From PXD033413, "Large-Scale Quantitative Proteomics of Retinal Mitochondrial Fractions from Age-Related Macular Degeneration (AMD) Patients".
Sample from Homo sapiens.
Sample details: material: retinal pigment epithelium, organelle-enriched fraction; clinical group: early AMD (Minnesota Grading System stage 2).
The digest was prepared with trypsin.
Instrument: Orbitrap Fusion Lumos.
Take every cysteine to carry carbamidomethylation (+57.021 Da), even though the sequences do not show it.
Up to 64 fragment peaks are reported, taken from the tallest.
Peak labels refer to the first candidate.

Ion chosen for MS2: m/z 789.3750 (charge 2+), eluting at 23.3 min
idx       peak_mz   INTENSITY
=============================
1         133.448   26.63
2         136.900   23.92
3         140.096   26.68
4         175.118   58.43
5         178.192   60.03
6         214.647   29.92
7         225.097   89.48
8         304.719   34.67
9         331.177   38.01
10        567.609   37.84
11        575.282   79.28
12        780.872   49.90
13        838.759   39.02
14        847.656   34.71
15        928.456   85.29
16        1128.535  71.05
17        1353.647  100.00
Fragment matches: 175.118 y1 | 928.456 y7 | 1128.535 y9 | 1353.647 y11 | 225.097 b2
Matches:
* HSPQEAPHVQYER (fairly high, 90%)
Modifications: none; Chemical formula: C68H100N22O22; Mass error: -1.8 ppm; Bond coverage: 4 of 12; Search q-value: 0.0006; Protein: Ciliary neurotrophic factor receptor subunit alpha (CNTFR, P26992); Location: 25-37; Measured neutral mass: 1576.735 Da; Stretches of unproven order: H1-S2, P3-Q4, E5-A6, P7-E12